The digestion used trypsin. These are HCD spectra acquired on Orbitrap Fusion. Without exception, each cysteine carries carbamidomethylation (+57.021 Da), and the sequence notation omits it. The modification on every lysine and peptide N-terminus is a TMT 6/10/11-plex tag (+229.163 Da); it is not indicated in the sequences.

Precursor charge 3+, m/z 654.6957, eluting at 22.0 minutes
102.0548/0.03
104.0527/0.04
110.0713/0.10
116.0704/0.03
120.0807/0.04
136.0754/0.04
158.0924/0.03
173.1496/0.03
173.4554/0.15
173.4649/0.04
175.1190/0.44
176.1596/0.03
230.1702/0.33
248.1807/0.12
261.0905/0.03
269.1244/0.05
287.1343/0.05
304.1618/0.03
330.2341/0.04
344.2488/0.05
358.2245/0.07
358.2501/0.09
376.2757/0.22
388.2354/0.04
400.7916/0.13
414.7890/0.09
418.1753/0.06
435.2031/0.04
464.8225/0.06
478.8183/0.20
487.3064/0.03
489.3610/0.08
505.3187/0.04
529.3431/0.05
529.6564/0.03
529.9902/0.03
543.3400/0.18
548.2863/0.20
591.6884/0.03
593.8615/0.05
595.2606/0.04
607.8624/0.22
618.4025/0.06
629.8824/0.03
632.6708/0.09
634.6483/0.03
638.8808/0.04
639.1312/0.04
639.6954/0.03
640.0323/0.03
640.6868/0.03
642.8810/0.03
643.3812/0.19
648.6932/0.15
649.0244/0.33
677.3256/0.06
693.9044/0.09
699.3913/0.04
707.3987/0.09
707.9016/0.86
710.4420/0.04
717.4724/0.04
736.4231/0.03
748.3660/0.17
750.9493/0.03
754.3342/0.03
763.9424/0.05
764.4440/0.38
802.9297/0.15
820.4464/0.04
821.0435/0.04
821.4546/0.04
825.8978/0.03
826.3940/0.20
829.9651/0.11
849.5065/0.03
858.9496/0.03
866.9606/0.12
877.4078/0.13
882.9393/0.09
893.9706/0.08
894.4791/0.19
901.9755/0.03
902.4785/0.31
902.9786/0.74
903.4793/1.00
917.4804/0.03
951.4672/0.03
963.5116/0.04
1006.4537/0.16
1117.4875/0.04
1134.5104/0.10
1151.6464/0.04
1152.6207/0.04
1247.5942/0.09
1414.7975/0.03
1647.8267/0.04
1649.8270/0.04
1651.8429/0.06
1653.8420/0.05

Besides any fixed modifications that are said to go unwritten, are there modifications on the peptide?
None.

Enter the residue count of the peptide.
The peptide has 12 residues.

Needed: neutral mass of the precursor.
Mass (neutral) 1961.065 Da, computed as (m/z − 1.00728) × 3.

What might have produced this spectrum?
{"QKLQEEAEIMER": "secure, 99%"}

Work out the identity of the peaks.
175.1190: y1, 304.1618: y2, 435.2031: y3, 548.2863: y4, 677.3256: y5, 748.3660: y6, 877.4078: y7, 1006.4537: y8, 1134.5104: y9, 1247.5942: y10, 802.9297: y11^2, 358.2501: b2^2, 414.7890: b3^2, 478.8183: b4^2, 543.3400: b5^2, 607.8624: b6^2, 643.3812: b7^2, 1414.7975: b8, 707.9016: b8^2, 764.4440: b9^2, 829.9651: b10^2, 894.4791: b11^2, 158.0924: y1-NH3, 287.1343: y2-NH3, 418.1753: y3-NH3, 1117.4875: y9-NH3, 699.3913: b8-NH3^2, 821.4546: b10-NH3^2, 330.2341: a1, 648.6932: precursor-H2O^3, 649.0244: precursor-NH3^3, 261.0905: int. ME, 102.0548: immonium E, 104.0527: immonium M, 230.1702: tag ion

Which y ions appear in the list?
y1, y2, y3, y4, y5, y6, y7, y8, y9, y10 and y11.

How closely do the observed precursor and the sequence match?
A theoretical m/z of 654.6959 puts the error at -0.2 ppm.

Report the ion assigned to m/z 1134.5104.
At m/z 1134.5104: y9, corresponding to the last 9 residues (QEEAEIMER), charge 1+.

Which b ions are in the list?
b2, b3, b4, b5, b6, b7, b8, b9, b10 and b11.